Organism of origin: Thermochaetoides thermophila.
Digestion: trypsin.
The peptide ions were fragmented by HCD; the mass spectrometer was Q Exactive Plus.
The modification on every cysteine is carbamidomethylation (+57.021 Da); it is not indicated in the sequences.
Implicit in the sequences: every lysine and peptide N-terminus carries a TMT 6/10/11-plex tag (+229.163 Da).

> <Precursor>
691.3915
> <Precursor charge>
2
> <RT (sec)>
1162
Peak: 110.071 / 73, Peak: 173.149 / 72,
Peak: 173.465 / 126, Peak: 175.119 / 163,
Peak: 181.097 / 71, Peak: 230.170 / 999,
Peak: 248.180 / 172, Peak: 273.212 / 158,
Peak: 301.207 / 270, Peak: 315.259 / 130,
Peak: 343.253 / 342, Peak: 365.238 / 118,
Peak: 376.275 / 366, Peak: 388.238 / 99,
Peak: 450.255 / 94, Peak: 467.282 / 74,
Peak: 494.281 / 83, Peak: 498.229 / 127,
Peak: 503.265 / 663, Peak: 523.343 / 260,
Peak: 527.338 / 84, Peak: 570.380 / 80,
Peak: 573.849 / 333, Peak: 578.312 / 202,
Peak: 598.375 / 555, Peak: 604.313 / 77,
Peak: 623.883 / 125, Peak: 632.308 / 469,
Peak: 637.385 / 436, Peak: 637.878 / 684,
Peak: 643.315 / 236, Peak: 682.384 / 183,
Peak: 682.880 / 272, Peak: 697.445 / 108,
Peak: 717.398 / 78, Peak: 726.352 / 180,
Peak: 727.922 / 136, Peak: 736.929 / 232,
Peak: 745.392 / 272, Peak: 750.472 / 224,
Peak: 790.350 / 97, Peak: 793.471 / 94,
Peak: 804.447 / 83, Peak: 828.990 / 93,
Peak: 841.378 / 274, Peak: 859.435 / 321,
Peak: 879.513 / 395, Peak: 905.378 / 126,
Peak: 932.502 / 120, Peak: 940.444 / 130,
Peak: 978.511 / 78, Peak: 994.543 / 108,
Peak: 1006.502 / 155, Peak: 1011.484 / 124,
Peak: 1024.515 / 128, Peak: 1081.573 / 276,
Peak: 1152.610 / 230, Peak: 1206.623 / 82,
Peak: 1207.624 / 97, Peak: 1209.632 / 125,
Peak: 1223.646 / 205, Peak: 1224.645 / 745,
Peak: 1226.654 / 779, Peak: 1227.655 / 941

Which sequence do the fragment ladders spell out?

Charge 2+ and m/z 691.3915 put the neutral mass of the precursor at 1380.768 Da.

Reading from the C-terminal end, the y series starts at water plus a proton (19.018):
y1 376.275: +357.257 = K(+229.16)
y2 523.343: +147.068 = F
y3 637.385: +114.042 = N
y4 750.472: +113.087 = L/I
y5 879.513: +129.041 = E
y6 994.543: +115.030 = D
y7 1081.573: +87.030 = S
MH+ - last y ion: 300.20 = A with the terminal +229.16

b ladder, read from the N-terminal end, beginning with a proton (1.007):
b1 301.207: +300.200 = A with the terminal +229.16
b2 388.238: +87.031 = S
b3 503.265: +115.027 = D
b4 632.308: +129.043 = E
b5 745.392: +113.084 = L/I
b6 859.435: +114.043 = N
b7 1006.502: +147.067 = F
Step from the last b ion to MH+ less water: 357.26 = K(+229.16)

Match = ASDEINFK, mass (calc.) = 1380.765 Da. The ladders do not distinguish L from I.

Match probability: 0.99
Fragment matches: 230.170 -> tag ion; 273.212 -> a1; 301.207 -> b1; 376.275 -> y1; 388.238 -> b2; 503.265 -> b3; 523.343 -> y2; 604.313 -> a4; 632.308 -> b4; 637.385 -> y3; 682.384 -> prec-H2O 2+; 682.880 -> prec-NH3 2+; 717.398 -> a5; 745.392 -> b5; 750.472 -> y4; 859.435 -> b6; 879.513 -> y5; 978.511 -> a7; 994.543 -> y6; 1006.502 -> b7; 1081.573 -> y7